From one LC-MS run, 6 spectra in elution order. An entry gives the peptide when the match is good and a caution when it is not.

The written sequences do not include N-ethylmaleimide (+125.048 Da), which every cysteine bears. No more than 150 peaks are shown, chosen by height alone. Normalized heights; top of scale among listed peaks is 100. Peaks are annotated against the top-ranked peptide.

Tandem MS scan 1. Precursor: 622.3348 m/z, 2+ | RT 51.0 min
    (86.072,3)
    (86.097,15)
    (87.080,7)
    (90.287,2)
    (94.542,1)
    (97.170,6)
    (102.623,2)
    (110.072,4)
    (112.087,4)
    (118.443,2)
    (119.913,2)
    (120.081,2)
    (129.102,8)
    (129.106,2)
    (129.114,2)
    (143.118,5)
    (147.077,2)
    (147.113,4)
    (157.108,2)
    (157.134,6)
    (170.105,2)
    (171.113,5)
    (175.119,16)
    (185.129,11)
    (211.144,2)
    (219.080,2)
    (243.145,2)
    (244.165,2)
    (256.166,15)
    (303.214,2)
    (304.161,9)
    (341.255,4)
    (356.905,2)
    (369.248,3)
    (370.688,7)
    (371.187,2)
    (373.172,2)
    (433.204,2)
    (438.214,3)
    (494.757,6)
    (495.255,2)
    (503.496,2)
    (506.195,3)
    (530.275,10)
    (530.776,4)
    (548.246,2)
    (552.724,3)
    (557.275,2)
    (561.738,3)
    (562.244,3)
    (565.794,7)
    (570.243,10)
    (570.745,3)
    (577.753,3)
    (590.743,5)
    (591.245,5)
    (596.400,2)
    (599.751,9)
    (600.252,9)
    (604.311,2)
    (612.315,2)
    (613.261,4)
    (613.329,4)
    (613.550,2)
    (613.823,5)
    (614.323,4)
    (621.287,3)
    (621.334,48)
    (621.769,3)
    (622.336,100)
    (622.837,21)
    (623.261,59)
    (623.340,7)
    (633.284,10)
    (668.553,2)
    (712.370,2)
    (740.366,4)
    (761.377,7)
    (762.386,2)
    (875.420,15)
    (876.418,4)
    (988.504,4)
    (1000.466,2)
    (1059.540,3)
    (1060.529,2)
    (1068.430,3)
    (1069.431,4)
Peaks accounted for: 175.119 (y1+ +R); 304.161 (y2+ +Q[Deamidated]); 433.204 (y3+ +E); 562.244 (y4+ +E); 633.284 (y5+ +A); 761.377 (y6+ +K); 875.420 (y7+ +N); 438.214 (y7++); 988.504 (y8+ +I); 494.757 (y8++); 1059.540 (y9+ +A); 530.275 (y9++); 565.794 (y10++ +A); 185.129 (b2+ +LA); 256.166 (b3+ +A); 369.248 (b4+ +I); 157.108 (y1-H2O+); 557.275 (y10-NH3++); 157.134 (a2+); 341.255 (a4+); 613.329 (p-H2O++); 613.823 (p-NH3++); 622.336 (p++); 243.145 (internal NK); 86.097 (Imm-L/I); 112.087 (Imm-R-NH3); 129.114 (Imm-R); 495.255 (y8++ isotope); 530.776 (y9++ isotope); 614.323 (p-NH3++ isotope); 622.837 (p++ isotope); 623.340 (p++ 2nd isotope); 762.386 (y6+ isotope); 876.418 (y7+ isotope)
Candidate peptides:
  LAAINKAEEQ[Deamidated]R (99%)
Modifications: deamidation on Q10 | Calculated mass: 1242.6568 Da | Bond coverage: 10 of 10 | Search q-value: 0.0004 | From protein: Hypoxia up-regulated protein 1 (Grp170, O46067)

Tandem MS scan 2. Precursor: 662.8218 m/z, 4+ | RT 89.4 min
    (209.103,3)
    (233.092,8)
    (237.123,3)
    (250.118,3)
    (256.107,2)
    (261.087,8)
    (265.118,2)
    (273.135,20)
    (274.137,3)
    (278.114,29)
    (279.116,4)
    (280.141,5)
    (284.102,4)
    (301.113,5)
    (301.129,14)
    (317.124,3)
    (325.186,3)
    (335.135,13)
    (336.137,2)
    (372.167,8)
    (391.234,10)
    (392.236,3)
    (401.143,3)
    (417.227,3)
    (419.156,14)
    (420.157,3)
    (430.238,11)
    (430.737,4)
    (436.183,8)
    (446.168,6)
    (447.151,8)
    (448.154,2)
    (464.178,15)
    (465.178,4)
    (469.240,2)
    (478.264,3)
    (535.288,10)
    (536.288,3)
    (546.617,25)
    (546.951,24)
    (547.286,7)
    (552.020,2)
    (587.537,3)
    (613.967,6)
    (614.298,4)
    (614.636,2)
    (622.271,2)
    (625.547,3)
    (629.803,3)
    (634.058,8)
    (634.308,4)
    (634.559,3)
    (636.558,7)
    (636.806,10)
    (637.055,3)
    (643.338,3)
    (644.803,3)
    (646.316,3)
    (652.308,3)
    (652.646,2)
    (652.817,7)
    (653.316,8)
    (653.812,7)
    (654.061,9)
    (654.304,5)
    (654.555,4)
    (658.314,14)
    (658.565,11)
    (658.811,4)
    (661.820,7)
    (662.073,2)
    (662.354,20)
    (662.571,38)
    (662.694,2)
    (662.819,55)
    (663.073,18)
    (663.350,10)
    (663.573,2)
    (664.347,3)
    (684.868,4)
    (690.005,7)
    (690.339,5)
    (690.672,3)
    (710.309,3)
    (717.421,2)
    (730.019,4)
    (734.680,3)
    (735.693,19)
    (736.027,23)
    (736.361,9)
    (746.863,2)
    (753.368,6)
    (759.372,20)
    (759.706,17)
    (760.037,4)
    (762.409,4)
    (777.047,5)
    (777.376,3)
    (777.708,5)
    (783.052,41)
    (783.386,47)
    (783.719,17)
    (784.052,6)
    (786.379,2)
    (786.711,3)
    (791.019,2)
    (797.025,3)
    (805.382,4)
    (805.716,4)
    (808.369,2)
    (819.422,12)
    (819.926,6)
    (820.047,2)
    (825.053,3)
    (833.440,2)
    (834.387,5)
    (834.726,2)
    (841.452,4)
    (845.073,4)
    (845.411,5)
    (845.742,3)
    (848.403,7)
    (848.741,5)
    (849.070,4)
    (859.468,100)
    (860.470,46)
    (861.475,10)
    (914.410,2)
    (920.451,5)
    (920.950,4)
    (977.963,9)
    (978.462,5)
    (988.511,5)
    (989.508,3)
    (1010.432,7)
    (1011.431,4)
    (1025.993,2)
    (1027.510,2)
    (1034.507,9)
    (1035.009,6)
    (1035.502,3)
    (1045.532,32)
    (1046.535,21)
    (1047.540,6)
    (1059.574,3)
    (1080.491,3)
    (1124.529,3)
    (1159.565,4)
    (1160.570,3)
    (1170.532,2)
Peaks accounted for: 833.440 (y7+); 417.227 (y7++); 684.868 (y11++); 819.422 (y14++ +GPD); 546.617 (y14+++); 920.451 (y16++ +SD); 613.967 (y16+++); 977.963 (y17++ +D); 652.308 (y17+++); 1034.507 (y18++ +L); 690.005 (y18+++); 735.693 (y19+++ +H); 759.372 (y20+++ +A); 783.052 (y21+++ +A); 587.537 (y21++++); 845.073 (y22+++ +W); 634.058 (y22++++); 301.129 (b2+ +NW); 372.167 (b3+ +A); 808.369 (b7+); 1010.432 (b9+ +SD); 834.387 (b22+++); 1025.993 (y18-NH3++); 284.102 (b2-NH3+); 273.135 (a2+); 658.314 (p-NH3++++); 662.571 (p++++); 280.141 (internal AAH); 274.137 (a2+ isotope); 546.951 (y14+++ isotope); 547.286 (y14+++ 2nd isotope); 614.298 (y16+++ isotope); 614.636 (y16+++ 2nd isotope); 634.308 (y22++++ isotope); 634.559 (y22++++ 2nd isotope); 652.646 (y17+++ isotope); 658.565 (p-NH3++++ isotope); 658.811 (p-NH3++++ 2nd isotope); 662.819 (p++++ isotope); 663.073 (p++++ 2nd isotope); 690.339 (y18+++ isotope); 690.672 (y18+++ 2nd isotope); 736.027 (y19+++ isotope); 736.361 (y19+++ 2nd isotope); 759.706 (y20+++ isotope); 760.037 (y20+++ 2nd isotope); 783.386 (y21+++ isotope); 783.719 (y21+++ 2nd isotope); 784.052 (y21+++ 3rd isotope); 819.926 (y14++ isotope); 834.726 (b22+++ isotope); 845.411 (y22+++ isotope); 845.742 (y22+++ 2nd isotope); 920.950 (y16++ isotope); 978.462 (y17++ isotope); 1011.431 (b9+ isotope); 1035.009 (y18++ isotope); 1035.502 (y18++ 2nd isotope)
Candidate peptides:
  NWAAHLDSDGPDRIHESDRNTIK with an M+1 precursor (99%)
Modifications: none | Calculated mass: 2646.2535 Da | Bond coverage: 11 of 22 | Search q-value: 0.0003 | From protein: Exportin-2 (Cse1, Q9XZU1)

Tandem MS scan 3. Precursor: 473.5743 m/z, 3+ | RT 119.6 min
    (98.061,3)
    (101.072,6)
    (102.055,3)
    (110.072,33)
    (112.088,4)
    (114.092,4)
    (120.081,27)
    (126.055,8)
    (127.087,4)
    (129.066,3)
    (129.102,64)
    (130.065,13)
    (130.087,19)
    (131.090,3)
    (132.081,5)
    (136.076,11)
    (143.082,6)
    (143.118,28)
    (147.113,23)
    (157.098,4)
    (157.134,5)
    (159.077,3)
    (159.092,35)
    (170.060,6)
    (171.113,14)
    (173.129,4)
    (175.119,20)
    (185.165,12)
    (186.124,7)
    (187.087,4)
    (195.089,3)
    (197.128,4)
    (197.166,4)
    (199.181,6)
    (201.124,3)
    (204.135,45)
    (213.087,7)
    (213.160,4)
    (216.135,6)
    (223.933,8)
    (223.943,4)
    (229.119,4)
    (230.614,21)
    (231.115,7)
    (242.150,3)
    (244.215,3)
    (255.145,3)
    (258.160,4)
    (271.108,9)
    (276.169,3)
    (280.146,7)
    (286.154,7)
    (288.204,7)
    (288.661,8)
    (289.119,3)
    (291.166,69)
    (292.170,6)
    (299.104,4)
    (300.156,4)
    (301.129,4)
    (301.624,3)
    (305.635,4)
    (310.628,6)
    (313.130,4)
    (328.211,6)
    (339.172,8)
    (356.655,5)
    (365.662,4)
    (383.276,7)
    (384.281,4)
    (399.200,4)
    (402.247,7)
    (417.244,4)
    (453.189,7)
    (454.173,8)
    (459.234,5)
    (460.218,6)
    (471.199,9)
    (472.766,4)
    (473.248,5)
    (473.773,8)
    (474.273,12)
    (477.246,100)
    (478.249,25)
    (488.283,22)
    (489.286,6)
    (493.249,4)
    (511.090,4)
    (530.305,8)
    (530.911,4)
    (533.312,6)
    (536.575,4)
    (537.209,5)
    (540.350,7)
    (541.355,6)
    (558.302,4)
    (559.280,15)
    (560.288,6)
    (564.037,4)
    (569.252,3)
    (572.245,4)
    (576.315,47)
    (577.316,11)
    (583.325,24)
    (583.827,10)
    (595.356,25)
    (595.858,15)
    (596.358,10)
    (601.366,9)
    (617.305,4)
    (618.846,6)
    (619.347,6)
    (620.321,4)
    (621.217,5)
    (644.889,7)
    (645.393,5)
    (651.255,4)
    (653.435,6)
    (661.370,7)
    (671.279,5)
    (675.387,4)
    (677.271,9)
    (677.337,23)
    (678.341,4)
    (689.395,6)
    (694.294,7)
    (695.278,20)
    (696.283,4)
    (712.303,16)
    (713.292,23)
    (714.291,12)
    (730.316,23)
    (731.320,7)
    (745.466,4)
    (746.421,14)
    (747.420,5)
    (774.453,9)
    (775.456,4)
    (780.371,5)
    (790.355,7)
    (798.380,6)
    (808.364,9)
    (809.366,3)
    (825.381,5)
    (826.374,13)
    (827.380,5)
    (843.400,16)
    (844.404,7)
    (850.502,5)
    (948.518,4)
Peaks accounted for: 147.113 (y1+ +K); 204.135 (y2+ +G); 291.166 (y3+ +S); 477.246 (y4+ +W); 576.315 (y5+ +V); 288.661 (y5++); 689.395 (y6+ +L); 746.421 (y7+ +G); 948.518 (y9+ +TT); 471.199 (b3+ +[Acetyl]-QYH); 572.245 (b4+ +T); 730.316 (b6+ +TG); 365.662 (b6++); 843.400 (b7+ +L); 129.102 (y1-H2O+); 130.087 (y1-NH3+); 186.124 (y2-H2O+); 459.234 (y4-H2O+); 460.218 (y4-NH3+); 230.614 (y4-NH3++); 558.302 (y5-H2O+); 280.146 (y5-NH3++); 453.189 (b3-H2O+); 454.173 (b3-NH3+); 712.303 (b6-H2O+); 713.292 (b6-NH3+); 356.655 (b6-H2O++); 826.374 (b7-NH3+); 143.082 (a1+); 143.118 (internal GL-CO); 159.077 (internal TG); 171.113 (internal GL); 185.165 (internal LV-CO); 213.160 (internal LV); 258.160 (internal VW-CO); 286.154 (internal VW); 301.129 (internal YH); 101.072 (Imm-Q); 110.072 (Imm-H); 136.076 (Imm-Y); 159.092 (Imm-W); 131.090 (y1-NH3+ isotope); 231.115 (y4-NH3++ isotope); 292.170 (y3+ isotope); 478.249 (y4+ isotope); 577.316 (y5+ isotope); 714.291 (b6-NH3+ isotope); 731.320 (b6+ isotope); 747.420 (y7+ isotope); 827.380 (b7-NH3+ isotope); 844.404 (b7+ isotope)
Candidate peptides:
  [Acetyl]-QYHTTGLVWSGK (75%)

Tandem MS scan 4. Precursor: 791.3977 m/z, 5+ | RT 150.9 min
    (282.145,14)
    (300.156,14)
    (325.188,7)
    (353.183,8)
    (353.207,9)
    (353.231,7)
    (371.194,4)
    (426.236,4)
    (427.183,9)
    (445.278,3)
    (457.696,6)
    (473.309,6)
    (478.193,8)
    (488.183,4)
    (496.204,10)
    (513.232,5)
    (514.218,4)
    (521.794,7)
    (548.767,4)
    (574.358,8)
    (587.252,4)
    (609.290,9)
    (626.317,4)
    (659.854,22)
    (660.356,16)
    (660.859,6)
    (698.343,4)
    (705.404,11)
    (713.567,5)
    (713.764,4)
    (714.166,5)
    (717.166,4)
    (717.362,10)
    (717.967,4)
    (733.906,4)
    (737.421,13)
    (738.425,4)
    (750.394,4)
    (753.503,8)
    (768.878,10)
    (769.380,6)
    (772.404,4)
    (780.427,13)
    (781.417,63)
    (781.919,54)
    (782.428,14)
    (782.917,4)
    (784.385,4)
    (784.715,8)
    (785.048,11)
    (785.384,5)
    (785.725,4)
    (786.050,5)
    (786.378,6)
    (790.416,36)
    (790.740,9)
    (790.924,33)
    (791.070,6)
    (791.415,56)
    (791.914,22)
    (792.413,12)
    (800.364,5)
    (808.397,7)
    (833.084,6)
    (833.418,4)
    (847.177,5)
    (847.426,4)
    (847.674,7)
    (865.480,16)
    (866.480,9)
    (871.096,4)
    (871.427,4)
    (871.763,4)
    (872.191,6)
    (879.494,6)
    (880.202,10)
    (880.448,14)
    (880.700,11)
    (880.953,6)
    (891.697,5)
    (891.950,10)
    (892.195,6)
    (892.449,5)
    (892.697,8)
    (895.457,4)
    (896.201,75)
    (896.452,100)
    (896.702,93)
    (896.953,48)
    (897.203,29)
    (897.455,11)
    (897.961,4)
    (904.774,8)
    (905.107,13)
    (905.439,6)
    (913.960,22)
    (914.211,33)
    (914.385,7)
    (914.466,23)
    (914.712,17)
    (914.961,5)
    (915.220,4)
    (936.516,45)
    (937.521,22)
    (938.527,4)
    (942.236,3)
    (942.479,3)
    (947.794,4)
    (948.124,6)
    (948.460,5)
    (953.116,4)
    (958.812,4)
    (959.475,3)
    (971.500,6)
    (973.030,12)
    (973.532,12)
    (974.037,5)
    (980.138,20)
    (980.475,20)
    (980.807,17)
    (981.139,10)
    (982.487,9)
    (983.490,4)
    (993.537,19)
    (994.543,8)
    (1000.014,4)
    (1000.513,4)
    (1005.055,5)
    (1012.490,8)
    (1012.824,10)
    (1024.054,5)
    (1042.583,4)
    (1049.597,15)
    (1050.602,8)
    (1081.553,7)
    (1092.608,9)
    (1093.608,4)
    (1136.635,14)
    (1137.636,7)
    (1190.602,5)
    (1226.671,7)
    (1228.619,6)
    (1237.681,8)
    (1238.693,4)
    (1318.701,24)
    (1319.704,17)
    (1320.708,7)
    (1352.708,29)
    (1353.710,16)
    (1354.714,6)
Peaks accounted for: 753.503 (y7+); 1005.055 (y18++); 833.084 (y22+++); 300.156 (b3+ +EGL); 371.194 (b4+ +A); 282.145 (b3-H2O+); 353.183 (b4-H2O+); 705.404 (b7-H2O+); 353.207 (b7-H2O++); 833.418 (y22+++ isotope)
Candidate peptides:
  EGLAPVRPPPPETDDEDEGVFRTM[Oxidation]PHAN[Deamidated]QPILIAAR (30%)
  EGLAPVRPPPPETDDEDEGVFRTM[Oxidation]PHANQPILIAAR with an M+1 precursor (20%)
  EGLAPVRPPPPETDDEDEGVFRTM[Oxidation]PHANQ[Deamidated]PILIAAR (5%)

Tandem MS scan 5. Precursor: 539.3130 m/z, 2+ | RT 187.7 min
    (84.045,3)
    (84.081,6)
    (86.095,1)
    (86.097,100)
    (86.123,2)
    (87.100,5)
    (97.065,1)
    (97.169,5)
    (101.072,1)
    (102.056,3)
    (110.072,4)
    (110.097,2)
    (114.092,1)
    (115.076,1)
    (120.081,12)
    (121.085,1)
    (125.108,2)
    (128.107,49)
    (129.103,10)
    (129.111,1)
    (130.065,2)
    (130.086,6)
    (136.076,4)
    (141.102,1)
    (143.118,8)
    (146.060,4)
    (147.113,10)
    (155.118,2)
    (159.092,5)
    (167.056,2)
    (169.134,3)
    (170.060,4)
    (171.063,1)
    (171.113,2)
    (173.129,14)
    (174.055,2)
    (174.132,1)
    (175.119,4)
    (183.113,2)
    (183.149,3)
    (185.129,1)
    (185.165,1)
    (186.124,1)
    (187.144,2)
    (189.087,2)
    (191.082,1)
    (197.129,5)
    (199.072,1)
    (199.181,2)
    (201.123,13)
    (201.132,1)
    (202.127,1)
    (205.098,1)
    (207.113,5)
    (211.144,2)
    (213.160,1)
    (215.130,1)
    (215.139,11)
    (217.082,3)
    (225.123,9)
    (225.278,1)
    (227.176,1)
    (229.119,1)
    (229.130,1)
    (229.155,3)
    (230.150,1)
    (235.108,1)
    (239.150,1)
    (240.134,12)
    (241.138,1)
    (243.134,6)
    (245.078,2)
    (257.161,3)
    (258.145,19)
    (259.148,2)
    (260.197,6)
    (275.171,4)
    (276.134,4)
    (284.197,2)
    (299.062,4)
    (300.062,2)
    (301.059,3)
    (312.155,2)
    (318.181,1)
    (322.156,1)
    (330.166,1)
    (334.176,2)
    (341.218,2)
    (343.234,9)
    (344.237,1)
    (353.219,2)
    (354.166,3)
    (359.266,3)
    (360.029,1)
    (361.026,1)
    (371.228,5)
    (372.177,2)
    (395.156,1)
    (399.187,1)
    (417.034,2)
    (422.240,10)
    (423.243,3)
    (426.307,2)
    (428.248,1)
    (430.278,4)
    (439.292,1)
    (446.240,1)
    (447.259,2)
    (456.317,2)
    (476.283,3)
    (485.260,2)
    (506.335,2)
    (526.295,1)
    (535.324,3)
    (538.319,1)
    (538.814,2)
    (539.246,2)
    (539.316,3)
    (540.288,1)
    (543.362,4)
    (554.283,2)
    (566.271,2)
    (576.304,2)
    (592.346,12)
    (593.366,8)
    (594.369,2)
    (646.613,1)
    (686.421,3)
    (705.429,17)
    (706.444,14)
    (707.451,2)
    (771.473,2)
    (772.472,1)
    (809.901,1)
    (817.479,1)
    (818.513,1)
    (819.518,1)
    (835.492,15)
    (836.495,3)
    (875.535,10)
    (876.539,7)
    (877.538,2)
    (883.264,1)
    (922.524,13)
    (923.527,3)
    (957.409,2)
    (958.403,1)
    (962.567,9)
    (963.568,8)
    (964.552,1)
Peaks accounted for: 147.113 (y1+ +K); 260.197 (y2+ +L); 359.266 (y3+ +V); 506.335 (y4+ +F); 593.366 (y5+ +S); 706.444 (y6+ +I); 835.492 (y7+ +E); 922.524 (y8+ +S); 243.134 (b2+ +[Acetyl]-LS); 372.177 (b3+ +E); 485.260 (b4+ +I); 129.103 (y1-H2O+); 130.086 (y1-NH3+); 817.479 (y7-H2O+); 225.123 (b2-H2O+); 354.166 (b3-H2O+); 554.283 (b5-H2O+); 128.107 (a1+); 215.139 (a2+); 539.316 (p++); 173.129 (internal IS-CO); 183.113 (internal IS-H2O); 185.165 (internal VL-CO); 189.087 (internal SE-CO); 199.072 (internal SE-H2O); 201.123 (internal IS); 207.113 (internal SF-CO); 213.160 (internal VL); 217.082 (internal SE); 235.108 (internal SF); 312.155 (internal SEI-H2O); 330.166 (internal SEI); 334.176 (internal SFV); 447.259 (internal ISFV); 84.045 (Imm-E-H2O); 84.081 (Imm-K-NH3); 86.097 (Imm-L/I); 102.056 (Imm-E); 120.081 (Imm-F); 87.100 (Imm-L/I isotope); 121.085 (Imm-F isotope); 129.111 (a1+ isotope); 174.132 (internal IS-CO isotope); 202.127 (internal IS isotope); 594.369 (y5+ isotope); 707.451 (y6+ isotope); 836.495 (y7+ isotope); 923.527 (y8+ isotope)
Candidate peptides:
  [Acetyl]-LSEISFVLK (85%)
Modifications: acetylation on the N-terminus | Calculated mass: 1076.6118 Da | Bond coverage: 8 of 8 | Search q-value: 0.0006 | From protein: Protein MON2 homolog (mon2, Q9VLT1)

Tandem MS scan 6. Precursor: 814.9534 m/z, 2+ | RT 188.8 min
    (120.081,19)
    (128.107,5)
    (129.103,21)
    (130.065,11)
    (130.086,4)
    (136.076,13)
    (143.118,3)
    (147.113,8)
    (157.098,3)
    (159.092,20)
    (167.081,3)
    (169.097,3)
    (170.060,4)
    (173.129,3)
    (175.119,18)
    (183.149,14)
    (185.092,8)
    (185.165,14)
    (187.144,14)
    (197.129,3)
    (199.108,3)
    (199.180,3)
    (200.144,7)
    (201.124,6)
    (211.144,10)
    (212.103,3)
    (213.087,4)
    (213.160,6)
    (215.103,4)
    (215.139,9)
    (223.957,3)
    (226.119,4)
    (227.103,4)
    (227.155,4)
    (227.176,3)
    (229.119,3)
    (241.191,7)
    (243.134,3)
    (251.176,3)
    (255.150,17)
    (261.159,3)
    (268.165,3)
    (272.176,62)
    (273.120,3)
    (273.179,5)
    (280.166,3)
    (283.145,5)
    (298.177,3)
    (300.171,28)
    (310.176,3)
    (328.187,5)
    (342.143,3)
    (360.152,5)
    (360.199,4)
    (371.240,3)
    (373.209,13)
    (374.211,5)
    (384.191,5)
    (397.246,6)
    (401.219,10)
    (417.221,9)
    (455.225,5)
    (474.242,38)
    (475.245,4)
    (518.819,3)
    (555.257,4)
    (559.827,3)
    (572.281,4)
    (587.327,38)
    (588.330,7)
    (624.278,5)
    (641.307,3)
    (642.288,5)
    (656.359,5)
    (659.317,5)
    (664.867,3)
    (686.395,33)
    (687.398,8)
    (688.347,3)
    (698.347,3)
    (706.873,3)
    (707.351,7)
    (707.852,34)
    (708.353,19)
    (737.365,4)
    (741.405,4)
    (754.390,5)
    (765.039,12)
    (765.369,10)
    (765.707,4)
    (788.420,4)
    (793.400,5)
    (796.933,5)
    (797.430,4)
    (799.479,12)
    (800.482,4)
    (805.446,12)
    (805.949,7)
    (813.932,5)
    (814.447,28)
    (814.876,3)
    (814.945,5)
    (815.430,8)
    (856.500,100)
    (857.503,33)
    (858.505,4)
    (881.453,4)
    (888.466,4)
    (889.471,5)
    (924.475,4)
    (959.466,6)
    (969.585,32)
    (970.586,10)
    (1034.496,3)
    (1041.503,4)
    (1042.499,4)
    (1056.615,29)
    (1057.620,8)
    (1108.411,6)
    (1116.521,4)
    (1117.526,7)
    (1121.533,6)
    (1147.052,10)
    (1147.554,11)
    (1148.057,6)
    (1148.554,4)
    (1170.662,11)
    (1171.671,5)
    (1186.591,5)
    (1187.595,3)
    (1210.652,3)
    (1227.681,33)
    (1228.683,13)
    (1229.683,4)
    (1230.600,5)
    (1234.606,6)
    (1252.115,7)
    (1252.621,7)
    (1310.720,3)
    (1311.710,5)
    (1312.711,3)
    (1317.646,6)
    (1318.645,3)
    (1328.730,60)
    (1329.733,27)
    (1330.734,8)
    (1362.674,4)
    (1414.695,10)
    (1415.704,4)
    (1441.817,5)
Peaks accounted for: 175.119 (y1+ +R); 360.199 (y4+ +GGA); 417.221 (y5+ +G); 474.242 (y6+ +G); 587.327 (y7+ +L); 686.395 (y8+ +V); 799.479 (y9+ +L); 856.500 (y10+ +G); 969.585 (y11+ +I); 1056.615 (y12+ +S); 1170.662 (y13+ +N); 1227.681 (y14+ +G); 1328.730 (y15+ +T); 664.867 (y15++); 1441.817 (y16+ +L); 300.171 (b2+ +WL); 401.219 (b3+ +T); 572.281 (b5+ +GN); 659.317 (b6+ +S); 1210.652 (y14-NH3+); 1310.720 (y15-H2O+); 1311.710 (y15-NH3+); 656.359 (y15-NH3++); 555.257 (b5-NH3+); 641.307 (b6-H2O+); 642.288 (b6-NH3+); 754.390 (b7-H2O+); 272.176 (a2+); 805.446 (p-H2O++); 814.447 (p++); 173.129 (internal SI-CO); 185.165 (internal LV-CO); 187.144 (internal LT-CO); 197.129 (internal LT-H2O); 201.124 (internal SI); 213.160 (internal LV); 215.139 (internal LT); 273.120 (internal TGN); 360.152 (internal TGNS); 159.092 (Imm-W); 273.179 (a2+ isotope); 475.245 (y6+ isotope); 588.330 (y7+ isotope); 687.398 (y8+ isotope); 800.482 (y9+ isotope); 805.949 (p-H2O++ isotope); 814.945 (p++ isotope); 857.503 (y10+ isotope); 858.505 (y10+ 2nd isotope); 970.586 (y11+ isotope); 1057.620 (y12+ isotope); 1171.671 (y13+ isotope); 1228.683 (y14+ isotope); 1229.683 (y14+ 2nd isotope); 1312.711 (y15-NH3+ isotope); 1329.733 (y15+ isotope); 1330.734 (y15+ 2nd isotope)
Candidate peptides:
  WLTGNSIGLVLGGGGAR with an M+1 precursor (99%)
Modifications: none | Calculated mass: 1626.8842 Da | Bond coverage: 14 of 16 | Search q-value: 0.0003 | From protein: Neuropathy target esterase sws (sws, Q9U969)

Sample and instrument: The sample comes from Drosophila melanogaster. Conditions of this sample: strain: S2R+; material: cells; genotype: control knockdown (lacZ dsRNA). The digest was prepared with trypsin. MS instrument: Q Exactive Plus | fragmentation: HCD.